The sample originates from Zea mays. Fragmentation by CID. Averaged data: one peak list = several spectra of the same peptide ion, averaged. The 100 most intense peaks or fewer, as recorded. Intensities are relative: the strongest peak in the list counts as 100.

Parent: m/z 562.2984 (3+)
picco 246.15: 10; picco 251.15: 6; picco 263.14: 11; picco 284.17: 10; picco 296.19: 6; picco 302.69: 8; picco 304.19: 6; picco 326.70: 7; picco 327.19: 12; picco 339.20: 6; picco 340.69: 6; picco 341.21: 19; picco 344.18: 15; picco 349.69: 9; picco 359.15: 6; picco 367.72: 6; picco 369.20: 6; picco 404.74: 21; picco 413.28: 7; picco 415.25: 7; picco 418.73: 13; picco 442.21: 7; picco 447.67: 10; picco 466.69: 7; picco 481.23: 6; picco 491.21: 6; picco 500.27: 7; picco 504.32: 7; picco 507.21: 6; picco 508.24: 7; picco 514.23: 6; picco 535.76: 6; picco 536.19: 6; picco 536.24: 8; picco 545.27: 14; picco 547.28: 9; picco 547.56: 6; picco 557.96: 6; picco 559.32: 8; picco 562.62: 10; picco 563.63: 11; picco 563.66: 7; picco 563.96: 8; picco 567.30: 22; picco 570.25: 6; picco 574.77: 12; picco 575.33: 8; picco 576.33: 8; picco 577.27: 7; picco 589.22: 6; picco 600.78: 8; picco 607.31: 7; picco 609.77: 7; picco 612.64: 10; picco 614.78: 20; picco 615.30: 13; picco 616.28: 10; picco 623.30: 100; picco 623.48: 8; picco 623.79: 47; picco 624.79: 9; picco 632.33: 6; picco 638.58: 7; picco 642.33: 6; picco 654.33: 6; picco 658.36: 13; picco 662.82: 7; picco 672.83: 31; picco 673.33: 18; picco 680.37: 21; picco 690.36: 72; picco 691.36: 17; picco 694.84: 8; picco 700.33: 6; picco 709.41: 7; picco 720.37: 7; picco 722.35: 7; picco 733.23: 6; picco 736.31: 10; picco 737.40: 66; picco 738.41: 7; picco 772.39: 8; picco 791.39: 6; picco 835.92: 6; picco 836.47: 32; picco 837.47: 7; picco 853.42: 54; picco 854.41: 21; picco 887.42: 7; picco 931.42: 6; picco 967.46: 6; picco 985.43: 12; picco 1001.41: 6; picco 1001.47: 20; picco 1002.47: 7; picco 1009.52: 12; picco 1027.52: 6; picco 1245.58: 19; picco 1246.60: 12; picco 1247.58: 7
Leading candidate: IGAVVPFNDNINFHK
Posterior probability: 0.99
Formula: C78H117N21O21; Theoretical neutral mass: 1683.8733 Da; Matched intensity: 32%; Backbone bonds with an ion: 10 of 14
What each peak is: y2 = 284.17; y4 = 545.27; y5 = 658.36; y6 = 772.39; y7 = 887.42; y8 = 1001.47; y9++ = 574.77; y10 = 1245.58; y10++ = 623.30; y11++ = 672.83; y12++ = 722.35; b4 = 341.21; b10 = 1027.52; y10-NH3++ = 614.78; b10-H2O = 1009.52; internal VVP = 296.19; y10++ iso1 = 623.79; y11++ iso1 = 673.33; y8 iso1 = 1002.47; y10 iso1 = 1246.60; y10 iso2 = 1247.58